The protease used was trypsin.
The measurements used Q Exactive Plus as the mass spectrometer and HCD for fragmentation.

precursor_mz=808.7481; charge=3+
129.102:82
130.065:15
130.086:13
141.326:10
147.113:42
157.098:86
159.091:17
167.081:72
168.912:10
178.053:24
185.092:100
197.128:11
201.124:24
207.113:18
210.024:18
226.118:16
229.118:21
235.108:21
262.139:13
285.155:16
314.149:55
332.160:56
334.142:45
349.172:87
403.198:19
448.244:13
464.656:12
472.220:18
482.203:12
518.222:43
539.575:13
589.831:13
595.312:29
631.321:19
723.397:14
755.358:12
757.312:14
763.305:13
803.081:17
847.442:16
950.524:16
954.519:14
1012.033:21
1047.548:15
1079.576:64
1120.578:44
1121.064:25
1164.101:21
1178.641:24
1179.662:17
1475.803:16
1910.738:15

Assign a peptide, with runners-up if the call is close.
#1 PSFADLTTENGLVELNKFVSDK (prob. 99%)

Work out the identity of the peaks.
{"129.102": "y1-H2O", "130.086": "y1-NH3", "147.113": "y1", "157.098": "a2", "167.081": "b2-H2O", "185.092": "b2", "201.124": "internal DL-CO", "207.113": "internal SF-CO", "229.118": "internal DL", "235.108": "internal SF", "262.139": "y2", "285.155": "internal NGL", "314.149": "b3-H2O", "332.160": "b3", "334.142": "internal FAD", "349.172": "y3", "403.198": "b4", "448.244": "y4", "518.222": "b5", "589.831": "y10^2", "595.312": "y5", "631.321": "b6", "723.397": "y6", "803.081": "precursor-NH3^3", "950.524": "y8", "1079.576": "y9", "1120.578": "y20^2", "1164.101": "y21^2", "1178.641": "y10"}

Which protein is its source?
Elongation factor 1-beta (efa1B, Q9GRF8), residues 2 to 23.